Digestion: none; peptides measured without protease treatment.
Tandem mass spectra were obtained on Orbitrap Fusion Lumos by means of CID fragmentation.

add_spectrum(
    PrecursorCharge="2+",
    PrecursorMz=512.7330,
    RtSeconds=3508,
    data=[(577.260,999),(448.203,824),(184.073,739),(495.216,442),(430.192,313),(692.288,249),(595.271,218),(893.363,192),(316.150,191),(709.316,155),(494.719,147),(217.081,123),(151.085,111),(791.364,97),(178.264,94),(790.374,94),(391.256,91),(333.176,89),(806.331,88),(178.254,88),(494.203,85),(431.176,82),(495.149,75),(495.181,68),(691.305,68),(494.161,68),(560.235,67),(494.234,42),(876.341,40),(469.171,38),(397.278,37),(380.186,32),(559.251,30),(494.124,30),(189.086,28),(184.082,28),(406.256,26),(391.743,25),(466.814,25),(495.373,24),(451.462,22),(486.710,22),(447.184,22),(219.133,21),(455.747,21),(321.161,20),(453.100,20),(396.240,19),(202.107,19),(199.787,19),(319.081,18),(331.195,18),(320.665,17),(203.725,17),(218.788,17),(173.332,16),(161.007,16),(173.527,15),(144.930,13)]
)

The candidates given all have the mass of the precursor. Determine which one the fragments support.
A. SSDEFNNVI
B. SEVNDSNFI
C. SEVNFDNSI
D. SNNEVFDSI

Chosen: C (SEVNFDNSI).

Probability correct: 99%
Fragment matches: 219.133 y2 | 333.176 y3 | 448.203 y4 | 595.271 y5 | 709.316 y6 | 217.081 b2 | 316.150 b3 | 430.192 b4 | 577.260 b5 | 692.288 b6 | 806.331 b7 | 893.363 b8 | 431.176 y4-17 | 691.305 y6-18 | 790.374 y7-18 | 559.251 b5-18 | 560.235 b5-17 | 876.341 b8-17 | 189.086 a2